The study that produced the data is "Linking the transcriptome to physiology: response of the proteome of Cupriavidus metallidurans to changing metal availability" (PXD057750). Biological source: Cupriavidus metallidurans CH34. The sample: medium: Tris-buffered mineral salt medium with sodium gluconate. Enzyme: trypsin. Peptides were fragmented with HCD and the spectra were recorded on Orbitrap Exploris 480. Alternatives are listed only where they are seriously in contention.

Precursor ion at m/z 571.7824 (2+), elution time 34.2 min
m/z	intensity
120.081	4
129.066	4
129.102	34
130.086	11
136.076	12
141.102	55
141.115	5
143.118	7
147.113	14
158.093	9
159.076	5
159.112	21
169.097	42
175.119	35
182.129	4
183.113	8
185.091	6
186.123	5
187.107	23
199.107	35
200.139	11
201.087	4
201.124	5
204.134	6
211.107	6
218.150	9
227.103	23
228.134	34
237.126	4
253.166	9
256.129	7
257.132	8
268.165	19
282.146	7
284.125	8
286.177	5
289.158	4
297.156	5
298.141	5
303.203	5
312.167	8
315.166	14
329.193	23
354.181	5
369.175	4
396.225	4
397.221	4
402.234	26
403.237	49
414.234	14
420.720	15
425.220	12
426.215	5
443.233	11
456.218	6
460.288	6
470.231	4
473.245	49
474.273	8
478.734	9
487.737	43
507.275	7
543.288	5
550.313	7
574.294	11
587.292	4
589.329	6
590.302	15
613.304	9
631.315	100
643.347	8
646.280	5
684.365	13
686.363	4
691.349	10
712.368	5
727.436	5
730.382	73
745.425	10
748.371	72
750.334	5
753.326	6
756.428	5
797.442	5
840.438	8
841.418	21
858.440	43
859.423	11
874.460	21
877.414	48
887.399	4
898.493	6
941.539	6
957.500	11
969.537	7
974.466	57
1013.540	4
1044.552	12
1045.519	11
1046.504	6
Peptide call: PAPEGTFNPGR (confidence 99%)
Monoisotopic mass: 1141.5516 Da
Bonds covered: 8 of 10
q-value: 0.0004
Protein: Valine--tRNA ligase (valS, Q1LK19)
Order not shown by the fragments: P1-A2, P9-G10
Interpreted peaks: y7 at 748.371, y9 at 974.466, a2 at 141.102, y8 at 877.414, y9++ at 487.737, b2 at 169.097, y1 at 175.119, y3 at 329.193, y5 at 590.302, y4 at 443.233, y6 at 691.349, y1-NH3 at 158.093, y9-H2O++ at 478.734, y3-NH3 at 312.167, int PEG at 284.125, int PEGTFN at 646.280, int APE at 298.141, Imm-F at 120.081